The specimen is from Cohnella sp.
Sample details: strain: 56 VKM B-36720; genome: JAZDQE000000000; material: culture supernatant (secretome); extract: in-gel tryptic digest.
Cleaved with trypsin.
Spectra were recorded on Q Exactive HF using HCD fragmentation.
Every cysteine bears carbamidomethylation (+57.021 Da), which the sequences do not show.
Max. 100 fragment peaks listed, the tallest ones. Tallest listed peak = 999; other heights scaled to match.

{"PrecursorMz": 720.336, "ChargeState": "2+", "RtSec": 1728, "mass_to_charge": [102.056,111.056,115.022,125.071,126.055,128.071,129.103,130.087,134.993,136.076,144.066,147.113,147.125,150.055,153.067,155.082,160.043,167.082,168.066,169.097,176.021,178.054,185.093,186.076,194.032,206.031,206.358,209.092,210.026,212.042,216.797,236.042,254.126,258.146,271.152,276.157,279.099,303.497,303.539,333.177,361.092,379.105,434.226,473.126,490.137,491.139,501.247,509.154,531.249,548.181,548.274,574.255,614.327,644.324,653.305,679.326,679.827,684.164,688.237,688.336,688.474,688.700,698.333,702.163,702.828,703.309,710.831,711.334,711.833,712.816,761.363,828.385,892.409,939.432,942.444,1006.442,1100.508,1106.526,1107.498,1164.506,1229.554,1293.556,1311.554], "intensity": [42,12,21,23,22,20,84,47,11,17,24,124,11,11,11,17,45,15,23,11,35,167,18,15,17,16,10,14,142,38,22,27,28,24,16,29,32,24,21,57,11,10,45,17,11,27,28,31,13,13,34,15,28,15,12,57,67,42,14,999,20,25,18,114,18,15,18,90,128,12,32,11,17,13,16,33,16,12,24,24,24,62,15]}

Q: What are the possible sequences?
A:
  NRTELM[Oxidation]MNTGEK (confidence 95%)

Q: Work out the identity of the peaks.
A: 102.06 immonium E | 129.10 y1-18 | 130.09 y1-17 | 147.11 y1 | 254.13 b2-17 | 258.15 y2-18 | 271.15 b2 | 276.16 y2 | 333.18 y3 | 434.23 y4 | 501.25 b4 | 531.25 y5-17 | 548.27 y5 | 574.26 b10-17^2 | 614.33 b5 | 688.34 parent-64^2 | 711.33 parent-18^2 | 711.83 parent-18^2 M+1 | 761.36 b6 | 892.41 b7 | 939.43 y8 | 942.44 b8-64 | 1006.44 b8 | 1107.50 b9 | 1164.51 b10 | 1229.55 b11-64 | 1293.56 b11

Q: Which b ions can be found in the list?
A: b2, b4, b5, b6, b7, b8, b9, b10 and b11.